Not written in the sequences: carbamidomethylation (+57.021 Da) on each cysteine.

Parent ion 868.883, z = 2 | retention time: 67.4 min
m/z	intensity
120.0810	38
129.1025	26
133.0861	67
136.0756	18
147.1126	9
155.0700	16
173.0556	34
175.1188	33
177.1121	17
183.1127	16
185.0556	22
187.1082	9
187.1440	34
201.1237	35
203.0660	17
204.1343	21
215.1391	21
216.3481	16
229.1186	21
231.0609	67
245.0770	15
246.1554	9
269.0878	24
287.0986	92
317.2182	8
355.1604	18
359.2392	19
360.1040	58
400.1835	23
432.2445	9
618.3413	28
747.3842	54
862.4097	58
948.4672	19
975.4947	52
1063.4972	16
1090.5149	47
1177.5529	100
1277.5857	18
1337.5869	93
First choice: DGNLCSDIDECVLAR (very strong)
PTMs: only the fixed ones
Elemental formula: C68H113N21O28S2
Share of listed intensity explained: 60%
Cleavages seen: 12 of 14
Protein: Pro-epidermal growth factor (Egf, P01132)
Species: Mus musculus
Peak identities: 173.0556 is b(2)+, 175.1188 is y(1)+, 185.0556 is int. SD-H2O, 201.1237 is int. DI-CO, 203.0660 is int. SD, 229.1186 is int. DI, 245.0770 is int. DE, 246.1554 is y(2)+, 269.0878 is b(3)-H2O+, 287.0986 is b(3)+, 359.2392 is y(3)+, 400.1835 is b(4)+, 618.3413 is y(5)+, 747.3842 is y(6)+, 862.4097 is y(7)+, 975.4947 is y(8)+, 1090.5149 is y(9)+, 1177.5529 is y(10)+, 1337.5869 is y(11)+

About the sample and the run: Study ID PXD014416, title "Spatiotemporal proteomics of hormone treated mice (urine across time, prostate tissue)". Species: Mus musculus. Recorded for this sample: material: prostate; treatment: untreated; time: 8 weeks. Protease for the digest: trypsin. Instrument: Q Exactive (fragmentation by HCD).